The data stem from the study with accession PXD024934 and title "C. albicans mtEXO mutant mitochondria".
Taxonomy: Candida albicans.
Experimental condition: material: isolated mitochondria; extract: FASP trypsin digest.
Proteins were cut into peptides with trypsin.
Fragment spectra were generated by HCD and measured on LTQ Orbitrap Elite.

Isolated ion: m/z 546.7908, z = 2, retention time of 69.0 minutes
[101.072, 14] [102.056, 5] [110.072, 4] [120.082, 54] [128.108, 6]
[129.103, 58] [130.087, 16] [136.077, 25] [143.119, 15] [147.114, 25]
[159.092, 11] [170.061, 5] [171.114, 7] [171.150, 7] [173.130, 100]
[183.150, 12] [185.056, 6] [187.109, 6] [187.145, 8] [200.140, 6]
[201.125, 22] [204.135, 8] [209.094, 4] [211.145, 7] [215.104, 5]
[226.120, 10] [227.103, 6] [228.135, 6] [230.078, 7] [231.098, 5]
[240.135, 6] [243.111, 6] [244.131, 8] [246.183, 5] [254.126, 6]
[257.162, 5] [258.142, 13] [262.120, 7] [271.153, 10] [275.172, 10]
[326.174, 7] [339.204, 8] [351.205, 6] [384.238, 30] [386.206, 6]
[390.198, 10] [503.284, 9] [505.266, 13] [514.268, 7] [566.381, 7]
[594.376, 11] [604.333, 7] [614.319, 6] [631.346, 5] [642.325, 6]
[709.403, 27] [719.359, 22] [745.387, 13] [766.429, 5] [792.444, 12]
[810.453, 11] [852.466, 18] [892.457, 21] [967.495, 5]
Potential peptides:
1. SIFNQLNEK	99%
Mods: none; Calculated monoisotopic mass: 1091.5611 Da; Mass error: +5.4 ppm; Matched intensity: 44%; Bonds covered: 6 of 8; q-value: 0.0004; Source protein: Mitochondrial 37S ribosomal protein MRP21 (MRP21, Q5A1Z1); Position in protein: 45-53; Protein's organism: Candida albicans; Observed mass: 1091.567 Da; Residues whose order the peaks leave open: S1-I2, N7-E8
Peak labels: 173.130 = a2, 129.103 = y1-H2O, 120.082 = imm(F), 147.114 = y1, 201.125 = b2, 892.457 = y7, 130.087 = y1-NH3, 101.072 = imm(Q), 745.387 = y6, 390.198 = y3, 503.284 = y4, 614.319 = y5-NH3, 631.346 = y5, 102.056 = imm(E)